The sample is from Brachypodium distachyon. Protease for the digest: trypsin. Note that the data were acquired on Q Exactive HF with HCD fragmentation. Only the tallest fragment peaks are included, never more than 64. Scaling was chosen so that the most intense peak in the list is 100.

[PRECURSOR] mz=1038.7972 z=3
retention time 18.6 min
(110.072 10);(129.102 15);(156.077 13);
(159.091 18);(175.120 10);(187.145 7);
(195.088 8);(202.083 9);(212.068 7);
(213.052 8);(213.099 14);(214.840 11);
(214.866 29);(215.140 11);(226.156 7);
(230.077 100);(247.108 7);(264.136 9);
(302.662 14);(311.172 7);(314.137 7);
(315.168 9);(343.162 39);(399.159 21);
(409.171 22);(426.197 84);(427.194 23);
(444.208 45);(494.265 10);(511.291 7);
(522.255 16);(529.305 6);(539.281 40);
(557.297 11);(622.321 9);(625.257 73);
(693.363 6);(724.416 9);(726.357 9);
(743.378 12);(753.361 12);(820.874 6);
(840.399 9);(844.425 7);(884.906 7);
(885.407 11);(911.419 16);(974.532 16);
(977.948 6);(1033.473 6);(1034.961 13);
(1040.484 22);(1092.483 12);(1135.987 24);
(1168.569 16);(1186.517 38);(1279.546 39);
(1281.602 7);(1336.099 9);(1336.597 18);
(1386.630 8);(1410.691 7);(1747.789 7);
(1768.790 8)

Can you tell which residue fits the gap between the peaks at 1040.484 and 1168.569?
The match is lysine (K): gap 128.085, residue mass 128.095.

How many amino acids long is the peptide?
Residue count: 29.

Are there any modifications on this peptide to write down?
None.

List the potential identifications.
DNLTLWTSDNADEGGDEIKEASKPEGEGH 99%

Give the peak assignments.
110.072 = imm(H); 156.077 = y1; 159.091 = imm(W); 187.145 = internal LT-CO; 195.088 = y2-H2O; 202.083 = a2; 212.068 = b2-H2O; 213.052 = b2-NH3; 213.099 = y2; 215.140 = internal LT; 226.156 = internal KP; 230.077 = b2; 315.168 = a3; 343.162 = b3; 399.159 = y4; 426.197 = b4-H2O; 444.208 = b4; 539.281 = b5-H2O; 557.297 = b5; 625.257 = y6; 726.357 = b6-NH3; 743.378 = b6; 753.361 = y7; 840.399 = y8; 844.425 = b7; 884.906 = y17²⁺; 885.407 = y17²⁺ iso1; 911.419 = y9; 977.948 = y19²⁺; 1034.961 = y20²⁺; 1040.484 = y10; 1092.483 = y21²⁺; 1135.987 = y22²⁺; 1168.569 = y11; 1186.517 = y23²⁺; 1279.546 = y24²⁺; 1336.099 = y25²⁺; 1336.597 = y25²⁺ iso1; 1386.630 = y26²⁺; 1410.691 = y13; 1768.790 = y17